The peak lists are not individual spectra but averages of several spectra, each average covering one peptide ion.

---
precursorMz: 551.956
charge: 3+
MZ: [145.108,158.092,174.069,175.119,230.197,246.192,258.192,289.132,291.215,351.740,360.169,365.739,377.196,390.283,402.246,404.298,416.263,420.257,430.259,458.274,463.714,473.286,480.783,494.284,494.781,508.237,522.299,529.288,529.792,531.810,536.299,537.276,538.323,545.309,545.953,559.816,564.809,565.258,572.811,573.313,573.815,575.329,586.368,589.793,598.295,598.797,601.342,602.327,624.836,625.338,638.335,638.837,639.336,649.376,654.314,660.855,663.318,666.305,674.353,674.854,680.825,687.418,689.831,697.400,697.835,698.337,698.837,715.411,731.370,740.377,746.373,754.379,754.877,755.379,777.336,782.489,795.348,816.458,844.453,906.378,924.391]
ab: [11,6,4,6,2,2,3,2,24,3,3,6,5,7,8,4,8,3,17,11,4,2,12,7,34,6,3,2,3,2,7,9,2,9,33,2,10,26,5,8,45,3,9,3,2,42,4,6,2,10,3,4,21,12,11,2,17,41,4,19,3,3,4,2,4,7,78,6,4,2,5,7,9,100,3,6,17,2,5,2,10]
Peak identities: y1 175.119 | y3 377.196 | y4 508.237 | y5 565.258 | y6 666.305 | y7 795.348 | y8 924.391 | y9++ 598.797 | y10++ 663.318 | y11++ 698.837 | b1 258.192 | b3 458.274 | b4++ 365.739 | b5++ 430.259 | b6++ 494.781 | b7++ 545.309 | b8++ 573.815 | b9++ 639.336 | b10++ 674.854 | b11++ 740.377 | y1-NH3 158.092 | y2-NH3 289.132 | y3-NH3 360.169 | y7-H2O 777.336 | y8-H2O 906.378 | y9-H2O++ 589.793 | y10-H2O++ 654.314 | y11-H2O++ 689.831 | b7-H2O++ 536.299 | b8-H2O++ 564.809 | b11-H2O++ 731.370 | a1 230.197 | p-H2O+++ 545.953 | internal EK(itraq4) 402.246 | internal AEK(itraq4) 473.286 | internal AEK(itraq4)E 602.327 | cleaved tag 145.108
Top hit: (itraq4)-LAEK(itraq4)EETGMAMR (almost certain, 99%)
Mods: an iTRAQ 4-plex tag on the N-terminus and an iTRAQ 4-plex tag on K4 | Monoisotopic mass: 1652.8469 Da | Explained intensity: 62% | Residues whose order the peaks leave open: none

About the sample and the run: The specimen is from Plasmodium falciparum. The experiment used HCD for fragmentation.